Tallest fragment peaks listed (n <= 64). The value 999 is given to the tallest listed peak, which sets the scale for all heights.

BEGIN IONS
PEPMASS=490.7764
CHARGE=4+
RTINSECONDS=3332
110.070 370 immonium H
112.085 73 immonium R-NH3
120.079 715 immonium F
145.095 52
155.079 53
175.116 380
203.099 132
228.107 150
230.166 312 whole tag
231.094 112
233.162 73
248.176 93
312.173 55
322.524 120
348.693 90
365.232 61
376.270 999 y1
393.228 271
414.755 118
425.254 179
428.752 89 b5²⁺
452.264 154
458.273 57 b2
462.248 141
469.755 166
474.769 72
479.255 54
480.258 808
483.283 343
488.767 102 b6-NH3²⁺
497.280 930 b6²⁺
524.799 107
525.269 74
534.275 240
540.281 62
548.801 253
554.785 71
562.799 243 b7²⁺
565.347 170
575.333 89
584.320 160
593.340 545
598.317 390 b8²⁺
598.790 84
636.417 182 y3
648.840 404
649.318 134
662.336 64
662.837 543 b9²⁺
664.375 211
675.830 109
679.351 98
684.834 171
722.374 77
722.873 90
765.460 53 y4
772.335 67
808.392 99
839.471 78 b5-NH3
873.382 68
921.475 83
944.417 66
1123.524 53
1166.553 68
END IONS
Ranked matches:
- (tmt)-EVIREHMAEFIK(tmt) (almost certain)
Mods: a TMT 6/10/11-plex tag on the N-terminus and a TMT 6/10/11-plex tag on K12
Chemical formula: C83[13C]8H148N20[15N]2O23S
Monoisotopic mass: 1959.1017 Da
Matched intensity: 41%
Order taken from the database: E1-V2, I3-E5, F10-I11
Looks chimeric with: (tmt)-YSLATEEIERDLHR [z=4] - y1 175.116, y2 312.173, y3 425.254, b2 480.258, y4 540.281, b3 593.340, b4 664.375

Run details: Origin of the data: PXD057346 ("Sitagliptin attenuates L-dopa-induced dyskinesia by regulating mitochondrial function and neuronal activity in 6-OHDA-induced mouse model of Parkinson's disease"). The biological source of the sample is Mus musculus. Recorded for this sample: run type: fraction series; material: striatum; mixed conditions: vehicle + L-dopa and sitagliptin + L-dopa; fraction: fraction 07. The protein sample was treated with trypsin for digestion. MS instrument: Orbitrap Exploris 240 | fragmentation: HCD.